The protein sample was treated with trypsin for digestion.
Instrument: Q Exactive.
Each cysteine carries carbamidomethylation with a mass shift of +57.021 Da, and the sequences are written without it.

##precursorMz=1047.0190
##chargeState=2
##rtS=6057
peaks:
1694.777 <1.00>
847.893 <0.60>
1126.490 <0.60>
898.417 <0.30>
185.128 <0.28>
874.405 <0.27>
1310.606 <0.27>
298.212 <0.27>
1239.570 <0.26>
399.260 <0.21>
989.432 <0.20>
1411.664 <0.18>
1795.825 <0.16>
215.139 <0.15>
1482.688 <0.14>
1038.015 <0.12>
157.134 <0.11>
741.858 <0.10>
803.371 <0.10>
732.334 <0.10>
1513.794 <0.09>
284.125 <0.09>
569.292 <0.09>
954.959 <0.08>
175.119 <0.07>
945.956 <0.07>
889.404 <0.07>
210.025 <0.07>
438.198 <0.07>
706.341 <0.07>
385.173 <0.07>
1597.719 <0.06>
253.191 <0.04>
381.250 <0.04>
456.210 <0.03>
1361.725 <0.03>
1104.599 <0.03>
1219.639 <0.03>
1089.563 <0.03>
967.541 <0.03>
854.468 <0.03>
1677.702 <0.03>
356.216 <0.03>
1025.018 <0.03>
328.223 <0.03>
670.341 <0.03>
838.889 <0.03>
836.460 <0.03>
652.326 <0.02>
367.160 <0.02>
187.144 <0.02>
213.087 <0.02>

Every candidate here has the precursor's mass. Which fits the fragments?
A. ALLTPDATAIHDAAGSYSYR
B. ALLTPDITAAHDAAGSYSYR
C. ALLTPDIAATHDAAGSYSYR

A fits best. Number of matched b and y ions: 26 for A, 21 for B and 21 for C.

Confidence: near certain
Ion assignments:
  175.119 y1
  732.334 y6
  803.371 y7
  874.405 y8
  989.432 y9
  1126.490 y10
  1239.570 y11
  1310.606 y12
  1411.664 y13
  706.341 y13 2+
  1482.688 y14
  741.858 y14 2+
  1597.719 y15
  1694.777 y16
  847.893 y16 2+
  1795.825 y17
  898.417 y17 2+
  954.959 y18 2+
  185.128 b2
  298.212 b3
  399.260 b4
  854.468 b9
  967.541 b10
  1104.599 b11
  1219.639 b12
  1361.725 b14
  838.889 y16-H2O 2+
  889.404 y17-H2O 2+
  945.956 y18-H2O 2+
  381.250 b4-H2O
  836.460 b9-H2O
  157.134 a2
  1038.015 precursor-H2O 2+
  187.144 internal-LT-CO
  213.087 internal-PD
  215.139 internal-LT
  284.125 internal-PDA
  328.223 internal-LLT
  385.173 internal-TPDA
  456.210 internal-PDATA
  569.292 internal-PDATAI